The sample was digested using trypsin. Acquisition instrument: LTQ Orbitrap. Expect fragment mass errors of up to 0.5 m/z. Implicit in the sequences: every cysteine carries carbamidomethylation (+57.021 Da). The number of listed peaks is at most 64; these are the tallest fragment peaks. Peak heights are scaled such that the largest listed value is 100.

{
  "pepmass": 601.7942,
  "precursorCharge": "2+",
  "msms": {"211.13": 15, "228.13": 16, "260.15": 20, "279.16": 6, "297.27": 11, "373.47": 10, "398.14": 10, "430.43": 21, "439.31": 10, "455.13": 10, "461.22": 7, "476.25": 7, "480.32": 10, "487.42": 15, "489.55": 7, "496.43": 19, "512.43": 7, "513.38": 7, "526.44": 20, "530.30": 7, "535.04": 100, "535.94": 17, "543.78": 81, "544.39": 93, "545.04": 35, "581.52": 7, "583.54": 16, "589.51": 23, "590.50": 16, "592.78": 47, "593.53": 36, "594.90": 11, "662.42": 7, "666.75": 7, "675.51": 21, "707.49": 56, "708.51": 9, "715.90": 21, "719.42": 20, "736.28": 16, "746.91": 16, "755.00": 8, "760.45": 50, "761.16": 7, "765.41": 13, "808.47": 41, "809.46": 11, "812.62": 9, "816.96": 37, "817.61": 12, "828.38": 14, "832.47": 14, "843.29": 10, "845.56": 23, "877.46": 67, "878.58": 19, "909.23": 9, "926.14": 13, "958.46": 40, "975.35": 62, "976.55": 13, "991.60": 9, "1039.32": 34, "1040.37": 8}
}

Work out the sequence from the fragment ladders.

The precursor, m/z 601.7942 with charge state 2+, has neutral mass 1201.574 Da.

From a start of water plus a proton (19.018), the y ions read from the C-terminal end:
y2 260.15: +241.13 = a gap consistent with K/Q + L/I
y3 373.47: +113.32 = L/I
y4 487.42: +113.95 = N
y5 544.39: +56.97 = G
y6 707.49: +163.10 = Y
y7 808.47: +100.98 = T
y 975.35: +166.88 = residues left unassigned
From the end of the y ladder to the whole peptide (MH+): 227.23 = a gap consistent with A + R, or K/Q + V, or L/I + N

Putting the steps together: [227.23 Da][166.88 Da]TYGNL[241.13 Da]. This is not a full sequence. I and L are not distinguished.

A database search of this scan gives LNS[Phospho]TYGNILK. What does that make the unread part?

LN weighs 227.127, for the gap of 227.23.
S[Phospho] weighs 166.998, for the gap of 166.88.
LK weighs 241.179, for the gap of 241.13.
The peptide's calculated mass is 1201.574 Da.

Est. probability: 95%
Also possible: LNST[Phospho]YGNILK (prob. 5%)
Annotated peaks under the best match:
211.13  b2-NH3
228.13  b2
260.15  y2
297.27  b3-H3PO4
373.47  y3
398.14  b4-H3PO4
487.42  y4
496.43  b4 or y9-H3PO4^2
544.39  y5
592.78  p-H2O^2
707.49  y6
708.51  y6 isotope
808.47  y7
809.46  y7 isotope
845.56  b8-H3PO4
877.46  y8-H3PO4
878.58  y8-H3PO4 isotope
958.46  b9-H3PO4
975.35  y8
991.60  y9-H3PO4